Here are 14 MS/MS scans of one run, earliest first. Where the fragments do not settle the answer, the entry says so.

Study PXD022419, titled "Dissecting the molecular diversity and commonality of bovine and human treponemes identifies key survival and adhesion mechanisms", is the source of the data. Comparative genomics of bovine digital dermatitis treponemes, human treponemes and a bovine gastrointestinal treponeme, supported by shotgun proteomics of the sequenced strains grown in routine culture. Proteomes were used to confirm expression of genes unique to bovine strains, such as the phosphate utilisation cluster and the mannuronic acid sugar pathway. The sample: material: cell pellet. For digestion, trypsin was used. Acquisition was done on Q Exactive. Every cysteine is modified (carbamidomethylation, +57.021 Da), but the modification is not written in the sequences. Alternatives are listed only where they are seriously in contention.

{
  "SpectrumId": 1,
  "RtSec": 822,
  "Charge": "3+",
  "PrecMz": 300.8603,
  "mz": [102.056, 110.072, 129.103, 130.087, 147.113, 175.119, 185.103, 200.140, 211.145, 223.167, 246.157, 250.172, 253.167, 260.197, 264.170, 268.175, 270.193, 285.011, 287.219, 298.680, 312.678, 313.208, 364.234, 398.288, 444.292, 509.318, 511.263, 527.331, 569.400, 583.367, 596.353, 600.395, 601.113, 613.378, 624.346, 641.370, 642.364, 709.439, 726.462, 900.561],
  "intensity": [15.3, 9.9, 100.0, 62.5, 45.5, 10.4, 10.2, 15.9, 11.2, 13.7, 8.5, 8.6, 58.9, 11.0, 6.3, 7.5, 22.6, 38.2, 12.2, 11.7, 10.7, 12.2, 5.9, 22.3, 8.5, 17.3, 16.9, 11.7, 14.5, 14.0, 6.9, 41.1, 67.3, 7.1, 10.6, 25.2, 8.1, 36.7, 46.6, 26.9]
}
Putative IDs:
  LRKENLK, 85%
Chemical formula: C39H73N13O11
Calculated monoisotopic mass: 899.5553 Da
Explained intensity: 51%
Protein match: Phospho-sugar mutase (pgcA, A0A0B7H150)
Peak annotations:
  147.113 y(1)+
  260.197 y(2)+
  270.193 b(2)+
  398.288 b(3)+
  527.331 b(4)+
  264.170 b(4)++
  641.370 b(5)+
  129.103 y(1)-H2O+
  130.087 y(1)-NH3+
  253.167 b(2)-NH3+
  509.318 b(4)-H2O+
  624.346 b(5)-NH3+
  312.678 b(5)-NH3++
  613.378 a(5)+
  900.561 parent+
  102.056 imm. E

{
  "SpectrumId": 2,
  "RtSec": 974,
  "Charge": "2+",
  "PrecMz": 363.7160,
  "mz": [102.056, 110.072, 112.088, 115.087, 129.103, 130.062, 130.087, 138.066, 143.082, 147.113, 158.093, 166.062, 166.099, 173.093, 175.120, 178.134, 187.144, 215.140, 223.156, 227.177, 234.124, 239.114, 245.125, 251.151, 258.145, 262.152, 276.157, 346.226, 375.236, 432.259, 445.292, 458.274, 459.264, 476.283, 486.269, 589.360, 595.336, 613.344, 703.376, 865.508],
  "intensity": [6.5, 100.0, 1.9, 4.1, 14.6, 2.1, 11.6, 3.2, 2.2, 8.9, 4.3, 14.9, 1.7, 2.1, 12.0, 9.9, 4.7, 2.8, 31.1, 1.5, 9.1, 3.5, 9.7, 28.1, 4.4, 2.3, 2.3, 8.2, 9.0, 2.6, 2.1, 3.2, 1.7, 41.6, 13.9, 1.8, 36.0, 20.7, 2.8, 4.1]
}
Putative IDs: unidentified

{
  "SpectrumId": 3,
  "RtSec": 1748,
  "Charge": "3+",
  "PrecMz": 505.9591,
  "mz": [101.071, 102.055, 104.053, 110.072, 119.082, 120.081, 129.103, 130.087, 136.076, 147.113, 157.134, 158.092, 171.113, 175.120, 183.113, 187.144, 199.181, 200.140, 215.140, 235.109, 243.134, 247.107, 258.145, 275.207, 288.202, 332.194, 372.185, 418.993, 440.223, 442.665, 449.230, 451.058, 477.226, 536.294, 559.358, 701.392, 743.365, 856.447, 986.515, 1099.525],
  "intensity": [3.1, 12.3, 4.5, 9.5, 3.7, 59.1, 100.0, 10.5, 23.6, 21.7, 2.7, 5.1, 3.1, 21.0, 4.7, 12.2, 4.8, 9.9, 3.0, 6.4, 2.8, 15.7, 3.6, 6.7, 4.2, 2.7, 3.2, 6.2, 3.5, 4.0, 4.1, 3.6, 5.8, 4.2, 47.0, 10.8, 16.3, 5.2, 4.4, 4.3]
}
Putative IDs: unassigned

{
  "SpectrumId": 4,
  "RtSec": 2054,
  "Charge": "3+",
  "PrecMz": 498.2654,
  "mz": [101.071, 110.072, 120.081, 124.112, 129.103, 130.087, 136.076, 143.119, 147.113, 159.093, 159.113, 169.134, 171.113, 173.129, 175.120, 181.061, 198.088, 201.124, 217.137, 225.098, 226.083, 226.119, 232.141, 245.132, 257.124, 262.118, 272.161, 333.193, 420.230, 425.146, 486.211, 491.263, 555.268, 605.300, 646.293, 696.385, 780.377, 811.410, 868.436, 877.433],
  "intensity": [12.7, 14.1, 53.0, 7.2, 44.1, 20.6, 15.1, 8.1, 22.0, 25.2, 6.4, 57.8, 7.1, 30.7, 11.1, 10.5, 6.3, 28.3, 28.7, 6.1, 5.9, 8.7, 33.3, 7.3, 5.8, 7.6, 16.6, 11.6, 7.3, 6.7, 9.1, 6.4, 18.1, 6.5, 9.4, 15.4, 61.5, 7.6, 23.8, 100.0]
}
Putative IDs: no reliable match

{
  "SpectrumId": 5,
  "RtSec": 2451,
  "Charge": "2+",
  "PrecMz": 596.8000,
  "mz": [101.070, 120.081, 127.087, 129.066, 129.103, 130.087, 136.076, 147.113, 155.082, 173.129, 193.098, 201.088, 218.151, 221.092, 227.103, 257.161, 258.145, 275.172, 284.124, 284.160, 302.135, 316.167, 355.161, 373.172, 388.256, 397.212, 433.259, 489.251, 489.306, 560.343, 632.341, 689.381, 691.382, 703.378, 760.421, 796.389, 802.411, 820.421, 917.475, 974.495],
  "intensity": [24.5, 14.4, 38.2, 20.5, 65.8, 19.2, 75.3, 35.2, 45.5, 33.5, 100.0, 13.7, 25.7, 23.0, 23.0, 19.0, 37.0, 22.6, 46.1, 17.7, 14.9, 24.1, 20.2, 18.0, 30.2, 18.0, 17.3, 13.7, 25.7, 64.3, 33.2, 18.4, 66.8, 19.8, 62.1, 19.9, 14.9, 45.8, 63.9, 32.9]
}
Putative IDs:
  ECIELLNSSK, 30%
  M(ox)DGLVAEAKDK, 10%
More than one sequence is compatible with the scan.
Peak annotations under the best match:
  147.113 y(1)+
  129.103 y(1)-H2O+
  130.087 y(1)-NH3+
Probable second peptide in the scan: GYGPEMATGLAK/2 at m/z 597.80, with y(2)+ 218.151, b(2)+ 221.092, y(4)+ 388.256, y(5)+ 489.306, y(6)+ 560.343, y(7)+ 691.382, y(8)+ 820.421, y(9)+ 917.475, y(10)+ 974.495

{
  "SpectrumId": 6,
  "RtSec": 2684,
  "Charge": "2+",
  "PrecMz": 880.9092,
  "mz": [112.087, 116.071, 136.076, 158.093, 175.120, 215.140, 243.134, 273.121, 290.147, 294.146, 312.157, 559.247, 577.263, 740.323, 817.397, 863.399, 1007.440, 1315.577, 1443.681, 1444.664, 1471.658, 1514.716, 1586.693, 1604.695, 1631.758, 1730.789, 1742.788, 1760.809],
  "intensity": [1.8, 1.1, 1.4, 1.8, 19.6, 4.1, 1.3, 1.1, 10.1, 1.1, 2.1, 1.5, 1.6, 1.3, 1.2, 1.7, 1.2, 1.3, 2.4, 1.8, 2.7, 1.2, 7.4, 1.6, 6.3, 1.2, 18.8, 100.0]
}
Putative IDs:
  TFRSSNPTAFM(ox)SQDR, 60%
Peak annotations:
  175.120 y(1)+
  290.147 y(2)+
  1471.658 b(13)+
  1586.693 b(14)+
  158.093 y(1)-NH3+
  273.121 y(2)-NH3+
  1760.809 parent+
  112.087 imm. R-NH3

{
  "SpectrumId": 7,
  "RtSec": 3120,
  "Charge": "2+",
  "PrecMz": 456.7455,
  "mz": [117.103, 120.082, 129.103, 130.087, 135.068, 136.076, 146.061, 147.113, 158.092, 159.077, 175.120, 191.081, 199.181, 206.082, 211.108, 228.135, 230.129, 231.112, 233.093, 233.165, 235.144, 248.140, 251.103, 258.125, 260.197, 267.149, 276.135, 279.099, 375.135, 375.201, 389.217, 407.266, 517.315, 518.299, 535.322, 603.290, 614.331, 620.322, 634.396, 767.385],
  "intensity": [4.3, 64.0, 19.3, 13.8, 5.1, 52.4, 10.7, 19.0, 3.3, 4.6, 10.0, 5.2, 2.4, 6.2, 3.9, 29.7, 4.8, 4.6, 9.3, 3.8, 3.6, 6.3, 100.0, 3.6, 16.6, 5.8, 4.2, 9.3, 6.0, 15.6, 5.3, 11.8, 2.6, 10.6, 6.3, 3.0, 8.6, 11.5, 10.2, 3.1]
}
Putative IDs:
  DYVQFLK, 95%
Chemical formula: C44H65N9O12
Calculated monoisotopic mass: 911.4753 Da
Explained intensity: 76%
Peak annotations:
  147.113 y(1)+
  260.197 y(2)+
  407.266 y(3)+
  535.322 y(4)+
  634.396 y(5)+
  279.099 b(2)+
  129.103 y(1)-H2O+
  130.087 y(1)-NH3+
  517.315 y(4)-H2O+
  518.299 y(4)-NH3+
  251.103 a(2)+
  228.135 internal VQ
  248.140 internal QF-CO
  276.135 internal QF
  375.201 internal VQF
  389.217 internal QFL
  120.082 imm. F
  136.076 imm. Y

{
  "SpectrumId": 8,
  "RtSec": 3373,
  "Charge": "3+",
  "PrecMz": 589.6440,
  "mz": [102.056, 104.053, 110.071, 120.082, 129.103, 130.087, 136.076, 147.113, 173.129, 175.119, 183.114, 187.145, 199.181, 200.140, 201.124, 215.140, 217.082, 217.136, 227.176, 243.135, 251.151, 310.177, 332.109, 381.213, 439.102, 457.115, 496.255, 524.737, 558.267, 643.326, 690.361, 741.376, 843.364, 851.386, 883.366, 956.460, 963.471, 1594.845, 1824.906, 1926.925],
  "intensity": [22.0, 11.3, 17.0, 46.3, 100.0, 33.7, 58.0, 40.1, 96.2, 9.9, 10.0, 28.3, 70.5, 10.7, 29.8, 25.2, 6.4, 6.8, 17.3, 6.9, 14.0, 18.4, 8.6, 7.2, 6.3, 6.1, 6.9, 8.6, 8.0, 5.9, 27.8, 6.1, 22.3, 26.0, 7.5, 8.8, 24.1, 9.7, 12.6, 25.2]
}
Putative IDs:
  HLLNEEDILCVGNIK, 90%
Chemical formula: C76H127N21O25S
Calculated monoisotopic mass: 1765.9033 Da
Explained intensity: 31%
Peak annotations:
  147.113 y(1)+
  690.361 y(6)+
  251.151 b(2)+
  851.386 b(7)+
  129.103 y(1)-H2O+
  130.087 y(1)-NH3+
  102.056 imm. E
  110.071 imm. H

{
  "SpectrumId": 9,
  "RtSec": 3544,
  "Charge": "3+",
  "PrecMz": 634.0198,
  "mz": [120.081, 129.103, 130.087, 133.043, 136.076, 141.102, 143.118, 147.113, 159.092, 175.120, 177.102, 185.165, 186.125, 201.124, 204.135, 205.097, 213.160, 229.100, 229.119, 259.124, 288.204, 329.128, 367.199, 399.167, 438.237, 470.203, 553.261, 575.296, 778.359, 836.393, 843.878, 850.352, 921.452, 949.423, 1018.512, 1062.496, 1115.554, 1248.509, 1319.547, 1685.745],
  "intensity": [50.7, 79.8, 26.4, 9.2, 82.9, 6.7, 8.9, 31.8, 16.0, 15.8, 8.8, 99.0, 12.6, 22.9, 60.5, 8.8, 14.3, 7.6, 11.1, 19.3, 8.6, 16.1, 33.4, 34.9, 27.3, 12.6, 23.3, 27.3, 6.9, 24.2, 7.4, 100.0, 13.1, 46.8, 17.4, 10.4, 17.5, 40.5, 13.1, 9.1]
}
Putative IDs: none found
A peptide near this m/z would explain some peaks: IVGFRVDCDPWDAYGK/3 at m/z 633.30, with y(1)+ 147.113, y(2)+ 204.135, b(2)+ 213.160, y(3)+ 367.199, y(4)+ 438.237, y(5)+ 553.261, y(7)+ 836.393, y(14)+ 1685.745

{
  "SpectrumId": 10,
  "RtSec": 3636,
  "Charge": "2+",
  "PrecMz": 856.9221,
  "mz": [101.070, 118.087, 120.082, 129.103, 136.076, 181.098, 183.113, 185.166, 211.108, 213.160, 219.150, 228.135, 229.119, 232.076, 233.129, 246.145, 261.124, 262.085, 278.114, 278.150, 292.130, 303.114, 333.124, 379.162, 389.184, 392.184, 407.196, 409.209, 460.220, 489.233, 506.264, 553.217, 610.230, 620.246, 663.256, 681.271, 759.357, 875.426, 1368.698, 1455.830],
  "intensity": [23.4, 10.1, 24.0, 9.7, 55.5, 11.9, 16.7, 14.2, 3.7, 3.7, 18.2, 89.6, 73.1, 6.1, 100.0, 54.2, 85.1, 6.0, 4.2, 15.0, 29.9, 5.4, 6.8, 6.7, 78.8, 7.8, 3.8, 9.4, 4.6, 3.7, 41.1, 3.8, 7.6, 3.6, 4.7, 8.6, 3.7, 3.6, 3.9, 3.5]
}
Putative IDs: no peptide assigned

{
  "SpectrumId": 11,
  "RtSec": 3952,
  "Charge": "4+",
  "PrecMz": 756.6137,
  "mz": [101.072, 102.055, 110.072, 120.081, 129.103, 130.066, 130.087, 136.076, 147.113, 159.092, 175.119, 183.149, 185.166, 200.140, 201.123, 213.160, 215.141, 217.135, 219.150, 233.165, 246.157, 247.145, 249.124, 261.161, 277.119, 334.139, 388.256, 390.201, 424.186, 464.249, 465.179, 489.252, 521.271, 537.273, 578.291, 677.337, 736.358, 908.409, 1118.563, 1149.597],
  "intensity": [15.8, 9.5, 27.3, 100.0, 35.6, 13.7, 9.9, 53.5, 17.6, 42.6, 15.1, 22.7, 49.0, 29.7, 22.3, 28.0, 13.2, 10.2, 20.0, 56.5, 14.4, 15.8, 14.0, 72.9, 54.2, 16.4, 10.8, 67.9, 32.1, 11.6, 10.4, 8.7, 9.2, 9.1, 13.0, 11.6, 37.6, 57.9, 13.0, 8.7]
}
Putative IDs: unidentified

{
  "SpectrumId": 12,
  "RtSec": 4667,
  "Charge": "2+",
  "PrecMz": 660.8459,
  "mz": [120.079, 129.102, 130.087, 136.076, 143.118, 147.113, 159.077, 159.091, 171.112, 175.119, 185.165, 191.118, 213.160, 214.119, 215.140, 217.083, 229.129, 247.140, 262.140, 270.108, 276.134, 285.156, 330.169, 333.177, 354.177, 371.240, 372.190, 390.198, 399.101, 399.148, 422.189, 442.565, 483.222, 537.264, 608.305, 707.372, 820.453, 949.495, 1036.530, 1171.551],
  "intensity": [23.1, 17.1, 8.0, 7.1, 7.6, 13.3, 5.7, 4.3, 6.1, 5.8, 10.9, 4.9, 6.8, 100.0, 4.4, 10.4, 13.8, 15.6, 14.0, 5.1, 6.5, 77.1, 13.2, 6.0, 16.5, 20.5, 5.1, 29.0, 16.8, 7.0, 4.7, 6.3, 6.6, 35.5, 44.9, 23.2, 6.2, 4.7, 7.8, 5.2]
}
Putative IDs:
  NAVESVLKDM(ox)AK, 35%
  NAVSEVLKDM(ox)AK, 5%
These differ by one swap of neighbours.
Peak annotations under the best match:
  147.113 y(1)+
  608.305 y(5)+
  820.453 y(7)+
  1036.530 y(9)+
  285.156 b(3)+
  129.102 y(1)-H2O+
  130.087 y(1)-NH3+
  483.222 b(5)-H2O+

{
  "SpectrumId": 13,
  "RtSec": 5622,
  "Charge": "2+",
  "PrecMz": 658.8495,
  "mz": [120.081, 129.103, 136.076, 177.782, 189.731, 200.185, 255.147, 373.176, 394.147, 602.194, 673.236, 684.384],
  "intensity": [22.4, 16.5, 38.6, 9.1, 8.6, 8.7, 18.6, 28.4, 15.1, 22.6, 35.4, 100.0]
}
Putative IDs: no reliable match

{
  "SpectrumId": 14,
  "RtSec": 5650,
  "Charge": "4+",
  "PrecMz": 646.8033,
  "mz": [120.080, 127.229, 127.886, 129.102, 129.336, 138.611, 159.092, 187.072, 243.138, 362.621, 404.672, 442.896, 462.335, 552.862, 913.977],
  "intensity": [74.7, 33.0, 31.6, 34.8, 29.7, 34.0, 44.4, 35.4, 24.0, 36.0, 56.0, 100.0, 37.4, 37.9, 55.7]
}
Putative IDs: unassigned